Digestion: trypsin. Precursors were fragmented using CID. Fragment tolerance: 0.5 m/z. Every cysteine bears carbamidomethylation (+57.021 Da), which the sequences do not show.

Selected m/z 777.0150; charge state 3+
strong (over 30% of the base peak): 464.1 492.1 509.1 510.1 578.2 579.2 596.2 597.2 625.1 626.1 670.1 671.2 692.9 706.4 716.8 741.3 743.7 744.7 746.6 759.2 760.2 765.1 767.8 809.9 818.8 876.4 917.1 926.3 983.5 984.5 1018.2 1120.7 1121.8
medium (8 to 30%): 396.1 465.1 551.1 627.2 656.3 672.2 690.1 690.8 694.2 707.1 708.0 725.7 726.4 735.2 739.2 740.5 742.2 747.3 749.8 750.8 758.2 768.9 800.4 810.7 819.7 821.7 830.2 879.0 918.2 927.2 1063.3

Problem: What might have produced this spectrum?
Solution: WLATDKEPYSTSASVDVDCNA - 0.99

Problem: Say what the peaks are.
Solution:
578.2 → y5
596.2 → b10(2+)
725.7 → b13(2+) +TSA
818.8 → b15(2+) +SV
876.4 → b16(2+) +D
926.3 → b17(2+) +V
983.5 → b18(2+) +D
1120.7 → b20(2+) +CN

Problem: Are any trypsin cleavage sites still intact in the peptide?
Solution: Uncut after K6; total 1.

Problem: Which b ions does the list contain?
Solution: b10, b13, b15, b16, b17, b18 and b20.